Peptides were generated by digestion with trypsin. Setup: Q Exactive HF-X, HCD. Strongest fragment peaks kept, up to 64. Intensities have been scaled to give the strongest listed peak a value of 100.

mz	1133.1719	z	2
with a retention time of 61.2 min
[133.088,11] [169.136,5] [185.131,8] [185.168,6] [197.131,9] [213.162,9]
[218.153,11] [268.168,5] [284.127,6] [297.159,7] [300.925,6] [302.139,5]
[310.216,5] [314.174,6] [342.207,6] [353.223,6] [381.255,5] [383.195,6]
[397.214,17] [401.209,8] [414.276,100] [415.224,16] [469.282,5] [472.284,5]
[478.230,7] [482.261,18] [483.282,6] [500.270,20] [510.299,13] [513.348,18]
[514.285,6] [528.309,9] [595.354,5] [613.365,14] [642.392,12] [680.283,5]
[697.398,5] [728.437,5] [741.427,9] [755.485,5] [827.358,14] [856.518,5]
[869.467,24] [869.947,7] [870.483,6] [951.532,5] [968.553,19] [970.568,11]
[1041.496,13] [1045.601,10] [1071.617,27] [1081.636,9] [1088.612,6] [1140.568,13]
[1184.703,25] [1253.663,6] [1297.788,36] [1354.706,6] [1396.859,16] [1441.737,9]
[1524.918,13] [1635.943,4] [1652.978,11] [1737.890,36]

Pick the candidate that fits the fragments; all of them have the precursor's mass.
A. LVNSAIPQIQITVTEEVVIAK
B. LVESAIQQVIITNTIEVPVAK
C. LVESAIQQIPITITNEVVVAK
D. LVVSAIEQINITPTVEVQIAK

B, LVESAIQQVIITNTIEVPVAK. Matched b and y ions per candidate: 3 for A, 18 for B, 11 for C and 2 for D.

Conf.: firm
What each peak is: [(218.153, "y_2"), (414.276, "y_4"), (513.348, "y_5"), (642.392, "y_6"), (856.518, "y_8"), (970.568, "y_9"), (1071.617, "y_10"), (1184.703, "y_11"), (1297.788, "y_12"), (1396.859, "y_13"), (1524.918, "y_14"), (1652.978, "y_15"), (213.162, "b_2"), (342.207, "b_3"), (613.365, "b_6"), (741.427, "b_7"), (968.553, "b_9"), (1081.636, "b_10"), (1635.943, "y_15-NH3"), (595.354, "b_6-H2O"), (951.532, "b_9-NH3"), (185.168, "a_2"), (169.136, "internal-VP-CO"), (197.131, "internal-VP"), (268.168, "internal-PVA"), (401.209, "internal-ESAI"), (469.282, "internal-IQQV")]
Probable co-eluting peptide: LAETLPAQSTIVTIFSDSSER/2 at m/z 1133.10, with b_2 185.131, b_3 314.174, b_4 415.224, y_4 478.230, b_5 528.309, y_7 827.358, y_9 1041.496, y_10 1140.568, y_12 1354.706, y_13 1441.737, y_16 1737.890